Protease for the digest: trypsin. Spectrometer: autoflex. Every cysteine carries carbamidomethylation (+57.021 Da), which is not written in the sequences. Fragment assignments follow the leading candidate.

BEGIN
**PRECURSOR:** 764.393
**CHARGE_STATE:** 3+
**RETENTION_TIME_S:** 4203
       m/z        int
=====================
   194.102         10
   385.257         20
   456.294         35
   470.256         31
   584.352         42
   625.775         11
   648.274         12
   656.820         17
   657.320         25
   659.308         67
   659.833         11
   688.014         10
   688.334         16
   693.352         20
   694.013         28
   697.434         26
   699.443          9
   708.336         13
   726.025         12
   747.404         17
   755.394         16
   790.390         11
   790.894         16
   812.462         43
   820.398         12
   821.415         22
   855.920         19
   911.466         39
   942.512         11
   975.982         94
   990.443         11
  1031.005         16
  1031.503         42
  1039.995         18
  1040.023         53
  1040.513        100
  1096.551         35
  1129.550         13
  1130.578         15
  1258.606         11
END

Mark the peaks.
385.257 is y3 +PLR | 456.294 is y4 +A | 584.352 is y5 +Q | 697.434 is y6 +L | 812.462 is y7 +D | 1129.550 is y10 +GME | 1258.606 is y11 +E | 790.390 is y14++ +AHI | 911.466 is y16++ +IE | 975.982 is y17++ +E | 1040.023 is y18++ +Q | 1096.551 is y19++ +L | 470.256 is b4 | 1031.005 is y18-H2O++ | 1031.503 is y18-NH3++ | 790.894 is y14++ M+1

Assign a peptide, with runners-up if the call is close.
VLQEIEAHIEGMEDLQAPLR
How sure: almost certain, 99%

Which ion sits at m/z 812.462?
m/z 812.462 is y7: the last 7 residues (DLQAPLR), charge 1+.

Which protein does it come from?
Rho guanine nucleotide exchange factor 17 (ARHGEF17, Q96PE2), residues 1267 to 1286.